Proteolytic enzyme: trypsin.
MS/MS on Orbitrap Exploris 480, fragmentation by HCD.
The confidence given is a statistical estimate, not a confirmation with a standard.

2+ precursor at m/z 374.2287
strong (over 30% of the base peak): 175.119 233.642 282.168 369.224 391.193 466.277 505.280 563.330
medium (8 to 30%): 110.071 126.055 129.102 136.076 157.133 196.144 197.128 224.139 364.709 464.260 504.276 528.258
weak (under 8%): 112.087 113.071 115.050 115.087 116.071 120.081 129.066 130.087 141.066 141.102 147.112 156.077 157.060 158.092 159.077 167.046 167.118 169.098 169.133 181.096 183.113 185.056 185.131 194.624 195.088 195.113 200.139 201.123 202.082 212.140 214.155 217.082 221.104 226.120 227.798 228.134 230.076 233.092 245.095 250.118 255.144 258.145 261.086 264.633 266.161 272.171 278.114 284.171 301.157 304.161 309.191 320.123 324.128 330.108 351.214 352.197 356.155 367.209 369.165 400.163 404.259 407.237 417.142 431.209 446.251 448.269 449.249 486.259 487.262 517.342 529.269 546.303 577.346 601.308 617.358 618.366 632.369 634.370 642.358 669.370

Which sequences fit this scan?
LAPPPPR
Estimated confidence: 99%

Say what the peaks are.
112.09 [imm(R-17)] | 141.10 [int. AP-28] | 157.13 [a2] | 158.09 [y1-17] | 167.12 [b2-18] | 169.10 [int. AP] | 175.12 [y1] | 195.11 [int. PP] | 233.64 [y4^2] | 255.14 [y2-17] | 272.17 [y2] | 282.17 [y5^2] | 351.21 [y3-18] | 352.20 [y3-17] | 369.22 [y3] | 448.27 [y4-18] | 449.25 [y4-17] | 466.28 [y4] | 546.30 [y5-17] | 563.33 [y5] | 634.37 [y6]

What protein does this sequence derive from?
Mitochondrial import inner membrane translocase subunit TIM50 (Timm50, Q9D880), residues 26 to 32.

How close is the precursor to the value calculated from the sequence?
Computed m/z 374.2292, giving -1.4 ppm error.

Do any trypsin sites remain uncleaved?
There are none.

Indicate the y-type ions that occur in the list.
y1, y2, y3, y4, y5 and y6.